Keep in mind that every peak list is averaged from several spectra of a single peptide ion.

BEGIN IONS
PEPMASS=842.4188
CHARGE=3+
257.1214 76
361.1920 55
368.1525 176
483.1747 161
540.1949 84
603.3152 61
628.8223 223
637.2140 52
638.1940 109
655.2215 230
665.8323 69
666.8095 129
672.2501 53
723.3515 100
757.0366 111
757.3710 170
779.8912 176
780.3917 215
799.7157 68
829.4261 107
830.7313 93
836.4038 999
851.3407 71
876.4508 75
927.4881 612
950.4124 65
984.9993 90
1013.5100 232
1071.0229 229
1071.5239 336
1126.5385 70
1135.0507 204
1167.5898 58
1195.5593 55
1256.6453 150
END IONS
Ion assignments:
* 361.1920 = y2 +WR
* 603.3152 = y4 +LE
* 876.4508 = y7 +SSV
* 1195.5593 = y10 +GFD
* 666.8095 = y11++ +H
* 723.3515 = y12++ +L
* 779.8912 = y13++ +L
* 829.4261 = y14++ +V
* 927.4881 = y16++ +PV
* 984.9993 = y17++ +D
* 1013.5100 = y18++ +G
* 1071.0229 = y19++ +D
* 1135.0507 = y20++ +Q
* 757.0366 = y20+++
* 799.7157 = y21+++ +Q
* 257.1214 = b2 +QQ
* 672.2501 = b6
* 665.8323 = b12++
* 1126.5385 = y20-NH3++
* 368.1525 = b3-NH3
* 483.1747 = b4-NH3
* 540.1949 = b5-NH3
* 655.2215 = b6-NH3
* 851.3407 = b8-NH3
* 950.4124 = b9-NH3
* 836.4038 = p-H2O+++
* 757.3710 = y20+++ 13C
* 780.3917 = y13++ 13C
* 1071.5239 = y19++ 13C
Best match: QQQDGDPVVLLHGFDSSVLEWR - 99%
Formula: C112H169N31O36; Matched intensity: 88%

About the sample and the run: Sample species: Zea mays. Peptides were fragmented with CID.